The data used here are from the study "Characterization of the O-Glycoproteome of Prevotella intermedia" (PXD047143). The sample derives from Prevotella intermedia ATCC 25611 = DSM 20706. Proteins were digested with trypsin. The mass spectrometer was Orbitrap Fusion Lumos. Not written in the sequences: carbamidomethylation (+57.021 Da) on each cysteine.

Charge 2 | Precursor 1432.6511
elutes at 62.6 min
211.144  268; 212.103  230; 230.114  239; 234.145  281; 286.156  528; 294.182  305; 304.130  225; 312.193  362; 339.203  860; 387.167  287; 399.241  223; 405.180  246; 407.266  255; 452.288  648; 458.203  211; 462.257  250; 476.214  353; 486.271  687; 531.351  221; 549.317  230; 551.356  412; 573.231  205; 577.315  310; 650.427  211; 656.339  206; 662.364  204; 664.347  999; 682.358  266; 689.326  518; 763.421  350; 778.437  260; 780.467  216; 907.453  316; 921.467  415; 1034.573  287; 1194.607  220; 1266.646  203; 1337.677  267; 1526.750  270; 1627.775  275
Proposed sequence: (ac)-FNTANVTDMNGMFANCSALTSLDLSK 0.40; alternatively another sequence or form 0.60
Observed mass: 2863.288 Da
Fragment ions:
234.15 y2
462.26 y4
763.42 y7
1034.57 y10
1194.61 y11
1526.75 y14
304.13 b2
405.18 b3
476.21 b4
689.33 b6
387.17 b3-H2O
458.20 b4-H2O
573.23 b5-NH3